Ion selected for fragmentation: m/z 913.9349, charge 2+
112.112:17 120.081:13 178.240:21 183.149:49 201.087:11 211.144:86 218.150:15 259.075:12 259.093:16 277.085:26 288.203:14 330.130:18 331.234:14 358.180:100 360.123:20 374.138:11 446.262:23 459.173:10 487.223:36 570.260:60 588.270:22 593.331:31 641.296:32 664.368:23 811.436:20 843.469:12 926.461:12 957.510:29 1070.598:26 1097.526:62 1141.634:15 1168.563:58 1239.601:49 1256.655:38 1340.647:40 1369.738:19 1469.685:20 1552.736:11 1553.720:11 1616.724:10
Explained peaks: 218.150 y2 | 331.234 y3 | 446.262 y4 | 593.331 y5 | 664.368 y6 | 811.436 y7 | 926.461 y8 | 1097.526 y10 | 1168.563 y11 | 1239.601 y12 | 1340.647 y13 | 1469.685 y14 | 1616.724 y15 | 211.144 b2 | 358.180 b3 | 487.223 b4 | 588.270 b5 | 1552.736 y15-CH4SO | 570.260 b5-H2O | 641.296 b6-H2O | 112.112 a1 | 183.149 a2 | 259.075 int. M(+15.99)E-H2O | 277.085 int. M(+15.99)E | 120.081 immonium F
Proposed peptides:
- (+26.02)-IAM(+15.99)ETAAGNDFAFDLAK 0.90
Modifications: an acetaldehyde adduct on the N-terminus and oxidation on M3
Monoisotopic mass: 1825.8557 Da
Mass error: -0.2 ppm
Matched intensity: 76%
Backbone bonds with an ion: 13 of 16
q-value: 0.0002
Measured neutral mass: 1825.855 Da
Order taken from the database: I1-A2, G8-N9, A16-K17

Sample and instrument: Derived from Prevotella intermedia ATCC 25611 = DSM 20706. The sample was digested using trypsin. Spectra were recorded on Orbitrap Fusion Lumos using HCD fragmentation.